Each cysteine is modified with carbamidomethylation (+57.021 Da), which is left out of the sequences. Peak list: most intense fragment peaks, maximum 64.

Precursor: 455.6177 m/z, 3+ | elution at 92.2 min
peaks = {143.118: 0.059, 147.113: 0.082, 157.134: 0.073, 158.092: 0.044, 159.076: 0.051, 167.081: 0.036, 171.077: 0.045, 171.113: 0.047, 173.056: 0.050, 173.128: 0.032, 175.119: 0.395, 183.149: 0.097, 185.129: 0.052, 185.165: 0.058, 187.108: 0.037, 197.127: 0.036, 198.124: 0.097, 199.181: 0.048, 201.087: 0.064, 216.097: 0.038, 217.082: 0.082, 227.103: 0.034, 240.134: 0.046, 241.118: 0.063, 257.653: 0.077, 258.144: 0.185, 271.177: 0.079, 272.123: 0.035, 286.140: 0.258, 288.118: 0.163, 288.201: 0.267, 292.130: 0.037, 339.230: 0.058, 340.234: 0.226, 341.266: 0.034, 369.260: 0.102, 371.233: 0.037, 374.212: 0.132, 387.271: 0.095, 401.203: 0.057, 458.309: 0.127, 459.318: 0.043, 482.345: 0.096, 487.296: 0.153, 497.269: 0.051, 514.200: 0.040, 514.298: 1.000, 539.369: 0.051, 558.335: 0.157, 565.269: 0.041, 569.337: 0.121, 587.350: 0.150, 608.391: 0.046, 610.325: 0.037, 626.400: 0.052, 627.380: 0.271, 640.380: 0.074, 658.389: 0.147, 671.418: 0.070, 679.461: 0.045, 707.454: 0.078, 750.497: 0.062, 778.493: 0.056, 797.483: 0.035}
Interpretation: RLVLGS(-18.01)VAEAVIR
Conf.: moderate
Measured neutral mass: 1363.831 Da
Assignments: 175.119 = y1 | 288.201 = y2 | 587.350 = y5 | 658.389 = y6 | 458.309 = y4 | 569.337 = y5-H2O | 369.260 = b3 | 482.345 = b4 | 387.271 = y3 | 271.177 = y2-NH3 | 707.454 = b7 | 640.380 = y6-H2O | 750.497 = a8 | 778.493 = b8 | 539.369 = b5 | 608.391 = b6 | 240.134 = internal LGS(-18.01) | 679.461 = a7 | 158.092 = y1-NH3 | 272.123 = internal AEA | 341.266 = a3

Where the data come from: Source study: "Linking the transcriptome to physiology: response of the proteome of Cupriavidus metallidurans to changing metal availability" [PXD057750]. Species: Cupriavidus metallidurans CH34. The sample: medium: Tris-buffered mineral salt medium with sodium gluconate. Digestion: trypsin. Measured on Orbitrap Exploris 480 (HCD).